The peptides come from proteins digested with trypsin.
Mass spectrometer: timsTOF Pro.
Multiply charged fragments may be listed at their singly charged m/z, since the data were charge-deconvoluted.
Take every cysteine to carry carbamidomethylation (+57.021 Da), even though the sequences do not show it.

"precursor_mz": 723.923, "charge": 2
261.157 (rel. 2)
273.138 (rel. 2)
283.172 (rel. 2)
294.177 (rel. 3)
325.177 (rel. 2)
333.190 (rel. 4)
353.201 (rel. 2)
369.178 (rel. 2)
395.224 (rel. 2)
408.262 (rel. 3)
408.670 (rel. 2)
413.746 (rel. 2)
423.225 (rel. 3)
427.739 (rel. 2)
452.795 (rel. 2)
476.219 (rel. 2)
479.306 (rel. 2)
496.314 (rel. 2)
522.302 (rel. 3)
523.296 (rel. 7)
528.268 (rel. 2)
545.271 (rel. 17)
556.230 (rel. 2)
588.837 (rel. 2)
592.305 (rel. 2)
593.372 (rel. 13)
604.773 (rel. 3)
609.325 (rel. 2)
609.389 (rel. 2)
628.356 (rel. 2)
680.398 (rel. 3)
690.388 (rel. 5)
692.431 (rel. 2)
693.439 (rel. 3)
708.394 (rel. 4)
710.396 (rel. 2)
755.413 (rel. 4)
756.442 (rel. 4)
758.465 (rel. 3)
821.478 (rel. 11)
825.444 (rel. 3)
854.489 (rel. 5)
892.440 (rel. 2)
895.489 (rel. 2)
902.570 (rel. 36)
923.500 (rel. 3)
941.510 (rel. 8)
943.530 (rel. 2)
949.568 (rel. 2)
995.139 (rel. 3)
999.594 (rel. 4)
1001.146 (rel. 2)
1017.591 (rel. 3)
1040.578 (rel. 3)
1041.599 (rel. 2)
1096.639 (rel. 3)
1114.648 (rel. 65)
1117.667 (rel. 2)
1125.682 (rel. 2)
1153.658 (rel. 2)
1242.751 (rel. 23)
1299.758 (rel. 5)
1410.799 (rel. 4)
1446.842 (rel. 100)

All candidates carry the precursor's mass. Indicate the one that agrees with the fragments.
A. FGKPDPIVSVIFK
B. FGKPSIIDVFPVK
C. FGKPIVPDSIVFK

Final answer: A, FGKPDPIVSVIFK.

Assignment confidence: confident
Labelled peaks:
ion	m/z
internal IF	261.157
y2+	294.177
b3+	333.190
internal PDPI	423.225
b8++	427.739
internal PIVSV	496.314
b5+	545.271
y5+	593.372
internal PDPIVS	609.325
y6+	692.431
b7+	755.413
b8+	854.489
y8+	902.570
b9-H2O+	923.500
b9+	941.510
y9-H2O+	999.594
y9+	1017.591
b10+	1040.578
y10-H2O+	1096.639
y10+	1114.648
b11+	1153.658
y11+	1242.751
y12+	1299.758
p+	1446.842